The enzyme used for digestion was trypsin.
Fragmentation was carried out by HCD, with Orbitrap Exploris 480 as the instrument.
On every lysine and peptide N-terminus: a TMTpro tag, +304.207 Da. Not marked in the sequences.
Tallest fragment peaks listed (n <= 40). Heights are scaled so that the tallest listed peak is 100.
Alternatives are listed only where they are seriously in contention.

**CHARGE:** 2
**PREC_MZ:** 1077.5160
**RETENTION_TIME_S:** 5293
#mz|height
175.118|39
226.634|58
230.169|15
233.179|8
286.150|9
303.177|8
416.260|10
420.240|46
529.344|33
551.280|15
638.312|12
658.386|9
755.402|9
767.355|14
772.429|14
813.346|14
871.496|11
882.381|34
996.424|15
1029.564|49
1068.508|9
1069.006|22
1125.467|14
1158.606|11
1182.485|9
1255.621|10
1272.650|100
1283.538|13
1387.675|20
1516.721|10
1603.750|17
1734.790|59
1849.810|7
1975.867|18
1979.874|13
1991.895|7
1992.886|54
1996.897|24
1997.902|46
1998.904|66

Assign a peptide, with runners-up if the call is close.
DMSEDNEGTVNELLQR (confident, 99%)

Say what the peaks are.
1272.650 = y11, 1734.790 = y15, 1029.564 = y9, 420.240 = b1, 175.118 = y1, 882.381 = b5, 529.344 = y4, 1069.006 = precursor-NH3 2+, 1387.675 = y12, 1603.750 = y14, 996.424 = b6, 551.280 = b2, 767.355 = b4, 1125.467 = b7, 772.429 = y6, 1283.538 = b9, 638.312 = b3, 1158.606 = y10, 871.496 = y7, 1516.721 = y13, 1255.621 = y11-NH3, 416.260 = y3, 286.150 = y2-NH3, 755.402 = y6-NH3, 658.386 = y5, 1182.485 = b8, 1068.508 = precursor-H2O 2+, 303.177 = y2

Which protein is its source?
Dystrophin (Dmd, P11531), residues 1817 to 1832.

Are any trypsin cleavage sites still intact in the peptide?
None.